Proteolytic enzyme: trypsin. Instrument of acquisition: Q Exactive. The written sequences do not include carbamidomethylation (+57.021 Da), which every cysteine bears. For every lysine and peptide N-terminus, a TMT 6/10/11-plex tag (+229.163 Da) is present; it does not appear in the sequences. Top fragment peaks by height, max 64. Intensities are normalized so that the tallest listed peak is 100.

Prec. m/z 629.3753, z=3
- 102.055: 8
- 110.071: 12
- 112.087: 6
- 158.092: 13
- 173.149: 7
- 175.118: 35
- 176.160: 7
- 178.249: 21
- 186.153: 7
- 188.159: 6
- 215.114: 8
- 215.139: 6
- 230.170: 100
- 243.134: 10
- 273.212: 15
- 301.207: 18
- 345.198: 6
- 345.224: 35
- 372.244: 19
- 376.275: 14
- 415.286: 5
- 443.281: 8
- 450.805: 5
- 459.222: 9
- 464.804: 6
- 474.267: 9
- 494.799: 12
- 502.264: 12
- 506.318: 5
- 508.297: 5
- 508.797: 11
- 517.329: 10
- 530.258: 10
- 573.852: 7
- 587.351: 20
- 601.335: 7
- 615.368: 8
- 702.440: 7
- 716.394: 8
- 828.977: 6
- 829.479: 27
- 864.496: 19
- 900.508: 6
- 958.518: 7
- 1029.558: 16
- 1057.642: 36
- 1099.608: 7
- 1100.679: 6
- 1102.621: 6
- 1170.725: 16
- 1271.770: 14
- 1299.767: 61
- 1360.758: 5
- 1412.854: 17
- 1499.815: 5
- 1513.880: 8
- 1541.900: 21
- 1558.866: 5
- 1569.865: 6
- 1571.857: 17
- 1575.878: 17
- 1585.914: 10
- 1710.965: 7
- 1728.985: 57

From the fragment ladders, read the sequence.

The neutral mass is 1885.104 Da for the 3+ precursor at m/z 629.3753.

y series, read from the C-terminus, starting from water plus a proton (19.018):
y1 175.118: +156.100 = R
y3 345.224: +170.106 = a gap that fits A + V, or G + L/I (order open)
y4 474.267: +129.043 = E
y5 587.351: +113.084 = L/I
y6 716.394: +129.043 = E
y7 829.479: +113.085 = L/I
y8 958.518: +129.039 = E
y9 1029.558: +71.040 = A
y? 1585.914: +556.356 = a stretch that the mass alone does not identify
Spacing between the final y ion and MH+: 300.20 = A with the terminal +229.16

Start at 1.007 (a proton) and follow the b series from the N-terminus:
b1 301.207: +300.200 = A with the terminal +229.16
b2 372.244: +71.037 = A
b3 443.281: +71.037 = A
b? 1057.642: +614.361 = a stretch that the mass alone does not identify
b? 1170.725: +113.083 = L/I
b? 1299.767: +129.042 = E
b? 1412.854: +113.087 = L/I
b? 1541.900: +129.046 = E
Step from the final b ion to the whole peptide (MH+ - H2O): 326.20 = a stretch that the mass alone does not identify

b 443.281 plus y 1029.558 differs from the neutral mass plus two protons by 414.28 = a gap that fits G + K(+229.16) (order open)

These steps get as far as AAA<414.28>AELELE<170.106>R, leaving the gaps open. Each L may be isoleucine.

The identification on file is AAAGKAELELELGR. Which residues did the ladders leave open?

414.28 = GK[TMT6plex] (calculated 414.279)
170.106 = LG (calculated 170.106)
Whole peptide: calculated 1885.104 Da, measured 1885.104.

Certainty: 99%
Ions assigned: y1+ = 175.118; y3+ = 345.224; y4+ = 474.267; y5+ = 587.351; y6+ = 716.394; y7+ = 829.479; y8+ = 958.518; y9+ = 1029.558; y13+ = 1585.914; b1+ = 301.207; b2+ = 372.244; b3+ = 443.281; b6++ = 464.804; b7+ = 1057.642; b8+ = 1170.725; b9+ = 1299.767; b10+ = 1412.854; b11+ = 1541.900; y1-NH3+ = 158.092; y2-NH3+ = 215.114; a1+ = 273.212; a3+ = 415.286; a9+ = 1271.770; internal EL-CO = 215.139; internal EL = 243.134; internal GKAE = 615.368; immonium E = 102.055; immonium R-NH3 = 112.087; intact tag = 230.170